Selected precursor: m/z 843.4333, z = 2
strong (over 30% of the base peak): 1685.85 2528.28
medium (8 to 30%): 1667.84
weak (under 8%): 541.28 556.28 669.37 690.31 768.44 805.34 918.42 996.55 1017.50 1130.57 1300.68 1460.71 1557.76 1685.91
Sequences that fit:
1. KPC[Carbamidomethyl]GLLVLDSNEQGR | 90%
Mods: carbamidomethylation on C3; Chemical formula: C70H120N22O24S; Error: -2.7 ppm; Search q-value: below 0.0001; From protein: Complement component C9 (c9, A0A8C9X220); Neutral mass: 1684.852 Da; Order not fixed by the main ion series: G4-L5, S10-R15
What each peak is: 690.31 y(6)+; 805.34 y(7)+; 918.42 y(8)+; 1017.50 y(9)+; 1130.57 y(10)+; 1300.68 y(12)+; 1460.71 y(13)+; 1557.76 y(14)+; 556.28 b(5)+; 669.37 b(6)+; 768.44 b(7)+; 996.55 b(9)+; 1685.85 precursor+

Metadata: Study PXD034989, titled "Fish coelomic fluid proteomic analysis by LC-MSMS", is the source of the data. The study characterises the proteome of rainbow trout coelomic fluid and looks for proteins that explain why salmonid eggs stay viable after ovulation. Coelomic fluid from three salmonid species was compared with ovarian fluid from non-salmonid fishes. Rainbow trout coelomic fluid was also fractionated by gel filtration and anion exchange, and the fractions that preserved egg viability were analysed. The digestion used trypsin. The data come from timsTOF Pro.